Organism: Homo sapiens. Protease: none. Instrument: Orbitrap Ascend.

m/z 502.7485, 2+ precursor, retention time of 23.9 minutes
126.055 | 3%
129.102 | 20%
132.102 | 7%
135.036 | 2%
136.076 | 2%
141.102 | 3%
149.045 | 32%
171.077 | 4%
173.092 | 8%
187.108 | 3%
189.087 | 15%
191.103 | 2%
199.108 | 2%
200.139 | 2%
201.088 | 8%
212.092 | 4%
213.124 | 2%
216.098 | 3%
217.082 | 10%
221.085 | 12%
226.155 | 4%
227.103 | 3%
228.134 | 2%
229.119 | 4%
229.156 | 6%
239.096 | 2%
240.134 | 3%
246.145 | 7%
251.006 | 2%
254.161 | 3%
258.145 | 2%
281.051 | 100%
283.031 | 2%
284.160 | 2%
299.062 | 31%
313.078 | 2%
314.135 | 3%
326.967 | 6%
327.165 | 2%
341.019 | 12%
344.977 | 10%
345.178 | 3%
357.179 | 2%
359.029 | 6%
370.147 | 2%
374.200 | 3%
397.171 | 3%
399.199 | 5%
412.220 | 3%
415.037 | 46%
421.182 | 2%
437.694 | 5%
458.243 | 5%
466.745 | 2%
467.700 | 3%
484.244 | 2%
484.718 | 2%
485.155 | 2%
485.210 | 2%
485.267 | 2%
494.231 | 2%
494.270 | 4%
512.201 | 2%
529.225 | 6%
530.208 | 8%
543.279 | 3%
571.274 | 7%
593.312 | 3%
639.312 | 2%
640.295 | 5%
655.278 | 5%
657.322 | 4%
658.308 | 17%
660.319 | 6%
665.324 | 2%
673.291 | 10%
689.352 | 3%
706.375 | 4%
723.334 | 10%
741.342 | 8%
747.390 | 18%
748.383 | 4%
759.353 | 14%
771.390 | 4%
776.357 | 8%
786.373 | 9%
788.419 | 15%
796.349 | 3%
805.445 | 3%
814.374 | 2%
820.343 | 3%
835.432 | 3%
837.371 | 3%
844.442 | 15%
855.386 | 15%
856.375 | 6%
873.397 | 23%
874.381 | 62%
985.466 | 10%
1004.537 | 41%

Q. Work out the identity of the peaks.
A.
132.102,y1
189.087,a2
217.082,b2
228.134,y2-H2O
229.119,y2-NH3
246.145,y2
314.135,PES internal
327.165,b3-H2O
345.178,b3
484.244,EKPE internal
494.231,precursor-NH3++
529.225,PESTN internal
543.279,a5
571.274,b5
640.295,b6-H2O
658.308,b6
660.319,y6
741.342,b7-H2O
759.353,b7
771.390,y7-NH3
788.419,y7
855.386,b8-H2O
856.375,b8-NH3
873.397,b8

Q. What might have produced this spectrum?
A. SEKPESTNI [99%]